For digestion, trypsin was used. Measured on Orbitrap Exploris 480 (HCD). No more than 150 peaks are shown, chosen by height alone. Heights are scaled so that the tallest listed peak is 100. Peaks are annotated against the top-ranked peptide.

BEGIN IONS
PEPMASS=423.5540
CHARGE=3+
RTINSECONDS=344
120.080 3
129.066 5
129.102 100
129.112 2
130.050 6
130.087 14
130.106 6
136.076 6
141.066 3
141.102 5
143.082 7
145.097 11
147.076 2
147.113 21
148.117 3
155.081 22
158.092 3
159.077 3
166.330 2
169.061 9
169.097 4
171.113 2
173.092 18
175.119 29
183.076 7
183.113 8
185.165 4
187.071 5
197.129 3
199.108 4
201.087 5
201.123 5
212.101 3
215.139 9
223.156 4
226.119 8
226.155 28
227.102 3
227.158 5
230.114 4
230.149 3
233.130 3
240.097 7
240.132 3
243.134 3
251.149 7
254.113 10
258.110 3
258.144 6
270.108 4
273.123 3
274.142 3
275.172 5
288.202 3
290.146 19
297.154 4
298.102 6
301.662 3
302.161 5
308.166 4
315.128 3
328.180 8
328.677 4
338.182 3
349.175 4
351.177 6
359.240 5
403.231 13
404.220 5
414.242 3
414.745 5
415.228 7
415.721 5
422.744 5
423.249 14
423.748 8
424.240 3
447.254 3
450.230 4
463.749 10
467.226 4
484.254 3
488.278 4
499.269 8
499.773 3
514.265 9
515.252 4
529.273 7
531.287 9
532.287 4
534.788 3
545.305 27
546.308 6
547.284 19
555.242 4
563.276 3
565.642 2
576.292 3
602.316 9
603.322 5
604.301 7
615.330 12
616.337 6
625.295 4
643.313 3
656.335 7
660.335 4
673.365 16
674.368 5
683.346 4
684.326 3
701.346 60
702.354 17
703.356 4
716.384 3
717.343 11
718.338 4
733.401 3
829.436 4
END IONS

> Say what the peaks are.
ion	m/z
y1 +K	147.11
y2 +Q	275.17
y5 +AEE	604.30
y6 +P	701.35
y6 2+	351.18
y7 +K	829.44
y7 2+	415.23
y8 2+ +P	463.75
y9 2+ +A	499.27
y10 2+ +A	534.79
b2 +EA	201.09
y1-H2O	129.10
y1-NH3	130.09
y2-NH3	258.14
y4-H2O	515.25
y6-NH3	684.33
b2-H2O	183.08
b3-H2O	254.11
a2	173.09
internal-PAEEQ	555.24
y1 M+1	148.12
y9 2+ M+1	499.77
y6 M+1	702.35
y6 M+2	703.36

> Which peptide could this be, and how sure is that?
1) EAAAPKPAEEQK: almost certain
Further peaks fit a co-eluting peptide: HLSEQQPTSSR (3+), giving y1 175.12, b2 251.15, b3 338.18, y4 450.23, b4 467.23, y5 547.28